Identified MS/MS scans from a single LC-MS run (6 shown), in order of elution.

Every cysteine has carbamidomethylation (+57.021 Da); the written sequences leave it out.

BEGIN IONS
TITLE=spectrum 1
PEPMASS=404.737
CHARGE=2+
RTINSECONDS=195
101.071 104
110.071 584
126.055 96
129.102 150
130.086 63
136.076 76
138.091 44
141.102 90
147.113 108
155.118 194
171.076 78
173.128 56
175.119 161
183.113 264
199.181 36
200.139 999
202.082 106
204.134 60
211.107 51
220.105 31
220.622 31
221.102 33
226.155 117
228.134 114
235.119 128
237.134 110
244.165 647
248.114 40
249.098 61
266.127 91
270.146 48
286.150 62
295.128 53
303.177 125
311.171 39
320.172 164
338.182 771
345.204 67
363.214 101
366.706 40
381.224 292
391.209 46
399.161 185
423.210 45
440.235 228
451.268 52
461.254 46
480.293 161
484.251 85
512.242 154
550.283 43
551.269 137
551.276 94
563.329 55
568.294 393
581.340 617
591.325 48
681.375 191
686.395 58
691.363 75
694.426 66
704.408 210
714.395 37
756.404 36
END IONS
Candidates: {"NLTVHPK": "99%"}
Monoisotopic mass: 807.4603 Da | Intensity explained: 54% | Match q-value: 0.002
Fragment annotation:
200.139  a(2)
338.182  TVH internal
244.165  y(2)
581.340  y(5)
110.071  immonium H
381.224  y(3)
320.172  TVH-H2O internal
480.293  y(4)
129.102  y(1)-H2O
226.155  y(2)-H2O
228.134  b(2)
147.113  y(1)
363.214  y(3)-H2O
694.426  y(6)
130.086  y(1)-NH3
563.329  y(5)-H2O
451.268  LTVH internal
211.107  b(2)-NH3
311.171  b(3)-H2O

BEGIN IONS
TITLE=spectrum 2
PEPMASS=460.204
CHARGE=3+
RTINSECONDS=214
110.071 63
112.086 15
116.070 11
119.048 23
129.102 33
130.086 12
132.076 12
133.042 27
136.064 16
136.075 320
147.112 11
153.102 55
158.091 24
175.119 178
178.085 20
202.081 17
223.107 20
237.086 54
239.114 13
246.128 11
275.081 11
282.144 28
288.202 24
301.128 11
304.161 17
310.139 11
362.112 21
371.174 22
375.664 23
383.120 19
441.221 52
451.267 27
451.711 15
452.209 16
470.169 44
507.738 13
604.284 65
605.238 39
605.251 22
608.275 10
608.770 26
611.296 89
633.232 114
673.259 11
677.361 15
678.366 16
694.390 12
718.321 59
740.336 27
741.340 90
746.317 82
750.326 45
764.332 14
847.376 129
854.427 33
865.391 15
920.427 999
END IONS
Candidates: {"YSNCLHYHER": "99%"}
Monoisotopic mass: 1377.5884 Da | Intensity explained: 30% | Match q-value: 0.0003
Fragment annotation:
136.075  immonium Y
175.119  y(1)
741.340  y(5)
604.284  y(4)
110.071  immonium H
441.221  y(3)
854.427  y(6)
133.042  immonium C(cam)
158.091  y(1)-NH3
371.174  y(5) 2+
362.112  SNC internal
223.107  a(2)
304.161  y(2)
112.086  immonium R-NH3
507.738  y(7) 2+
608.275  y(9) 2+

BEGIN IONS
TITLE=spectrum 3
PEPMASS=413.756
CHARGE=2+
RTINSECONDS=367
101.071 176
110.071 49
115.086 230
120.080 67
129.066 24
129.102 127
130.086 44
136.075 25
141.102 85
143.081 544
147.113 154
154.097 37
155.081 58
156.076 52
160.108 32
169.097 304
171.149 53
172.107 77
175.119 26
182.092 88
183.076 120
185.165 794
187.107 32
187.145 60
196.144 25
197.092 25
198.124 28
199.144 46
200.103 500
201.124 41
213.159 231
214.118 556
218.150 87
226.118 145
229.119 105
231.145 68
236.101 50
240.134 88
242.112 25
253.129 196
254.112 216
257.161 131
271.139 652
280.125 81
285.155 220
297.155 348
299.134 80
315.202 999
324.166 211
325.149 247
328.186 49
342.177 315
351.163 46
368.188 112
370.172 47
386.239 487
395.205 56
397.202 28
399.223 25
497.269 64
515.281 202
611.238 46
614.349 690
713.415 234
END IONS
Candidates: {"IVVEAPAK": "99%"}
Monoisotopic mass: 825.4960 Da | Intensity explained: 39% | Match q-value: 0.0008
Fragment annotation:
315.202  y(3)
185.165  a(2)
614.349  y(6)
386.239  y(4)
713.415  y(7)
213.159  b(2)
515.281  y(5)
147.113  y(1)
129.102  y(1)-H2O
240.134  APA internal
218.150  y(2)
497.269  y(5)-H2O
328.186  VVE internal
130.086  y(1)-NH3
201.124  y(2)-NH3
399.223  VVEA internal

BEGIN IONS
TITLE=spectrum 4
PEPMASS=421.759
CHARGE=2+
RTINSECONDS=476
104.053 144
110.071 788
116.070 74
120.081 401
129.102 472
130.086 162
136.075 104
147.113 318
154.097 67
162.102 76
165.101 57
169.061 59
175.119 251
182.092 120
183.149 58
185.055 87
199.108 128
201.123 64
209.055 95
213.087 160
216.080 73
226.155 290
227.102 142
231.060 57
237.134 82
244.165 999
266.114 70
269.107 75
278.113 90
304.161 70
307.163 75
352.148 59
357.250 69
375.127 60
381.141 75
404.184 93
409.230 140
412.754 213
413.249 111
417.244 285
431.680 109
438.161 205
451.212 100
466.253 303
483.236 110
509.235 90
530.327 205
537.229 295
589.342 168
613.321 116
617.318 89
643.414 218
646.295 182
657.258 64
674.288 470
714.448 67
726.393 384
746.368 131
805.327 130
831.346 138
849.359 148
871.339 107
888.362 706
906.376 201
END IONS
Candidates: {"QALLIER": "85%", "anything else": "15%"}
Monoisotopic mass: 841.5022 Da | Intensity explained: 12% | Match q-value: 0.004
Fragment annotation:
417.244  y(3)
175.119  y(1)
643.414  y(5)
412.754  precursor-H2O 2+
530.327  y(4)
182.092  b(2)-H2O
304.161  y(2)
714.448  y(6)

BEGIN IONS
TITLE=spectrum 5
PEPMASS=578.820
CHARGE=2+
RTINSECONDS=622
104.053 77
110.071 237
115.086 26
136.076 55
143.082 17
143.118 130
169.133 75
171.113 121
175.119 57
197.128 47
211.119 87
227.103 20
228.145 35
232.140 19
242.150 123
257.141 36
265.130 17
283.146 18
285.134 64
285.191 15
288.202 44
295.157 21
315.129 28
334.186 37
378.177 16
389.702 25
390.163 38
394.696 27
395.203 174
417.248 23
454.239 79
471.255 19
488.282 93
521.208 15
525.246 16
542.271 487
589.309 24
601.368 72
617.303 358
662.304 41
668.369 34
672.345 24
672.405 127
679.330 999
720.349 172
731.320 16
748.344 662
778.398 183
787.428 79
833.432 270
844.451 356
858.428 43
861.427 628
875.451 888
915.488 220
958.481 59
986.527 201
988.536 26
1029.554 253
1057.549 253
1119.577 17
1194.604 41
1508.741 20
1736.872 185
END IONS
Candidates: {"GLAAGDAIAEIR": "99%"}
Monoisotopic mass: 1155.6248 Da | Intensity explained: 19% | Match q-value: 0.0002
Fragment annotation:
844.451  y(8)
915.488  y(9)
986.527  y(10)
143.118  a(2)
672.405  y(6)
242.150  b(3)
171.113  b(2)
488.282  y(4)
787.428  y(7)
601.368  y(5)
175.119  y(1)
288.202  y(2)
417.248  y(3)
471.255  y(4)-NH3

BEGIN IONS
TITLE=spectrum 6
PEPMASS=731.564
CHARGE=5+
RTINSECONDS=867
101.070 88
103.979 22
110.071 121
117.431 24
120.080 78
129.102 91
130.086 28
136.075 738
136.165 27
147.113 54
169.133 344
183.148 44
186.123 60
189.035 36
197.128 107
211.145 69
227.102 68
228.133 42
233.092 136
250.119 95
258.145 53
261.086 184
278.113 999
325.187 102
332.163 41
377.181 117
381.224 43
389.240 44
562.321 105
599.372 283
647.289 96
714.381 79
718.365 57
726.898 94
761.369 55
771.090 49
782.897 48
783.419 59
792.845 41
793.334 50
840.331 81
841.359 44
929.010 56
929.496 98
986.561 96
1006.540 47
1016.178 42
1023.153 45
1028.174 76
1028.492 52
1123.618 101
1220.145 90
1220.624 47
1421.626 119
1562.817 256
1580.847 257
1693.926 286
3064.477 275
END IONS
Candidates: {"YNVPVQMSCHPELNQYIQDTLHCVKPLLEK": "90%"}
Monoisotopic mass: 3652.7840 Da | Intensity explained: 75% | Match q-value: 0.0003
Fragment annotation:
278.113  b(2)
136.075  immonium Y
169.133  VP-CO internal
1693.926  y(14)
599.372  y(5)
3064.477  y(25)-NH3
1580.847  y(13)
1562.817  y(13)-H2O
261.086  b(2)-NH3
110.071  immonium H
377.181  b(3)
197.128  VP internal
562.321  y(9) 2+
325.187  PVQ internal
1123.618  y(9)
986.561  y(8)
250.119  a(2)
726.898  y(12) 2+
129.102  y(1)-H2O
101.070  immonium Q
211.145  PL internal
227.102  PE internal
929.010  y(15) 2+
147.113  y(1)
258.145  y(2)-H2O
183.148  PL-CO internal
389.240  y(3)
228.133  VQ internal
130.086  y(1)-NH3

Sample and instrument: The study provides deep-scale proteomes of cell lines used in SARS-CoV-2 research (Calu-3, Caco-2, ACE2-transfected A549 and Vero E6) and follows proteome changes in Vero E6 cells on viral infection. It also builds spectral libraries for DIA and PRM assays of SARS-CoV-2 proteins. Proteins were cut into peptides with trypsin. Instrument | Orbitrap Fusion Lumos.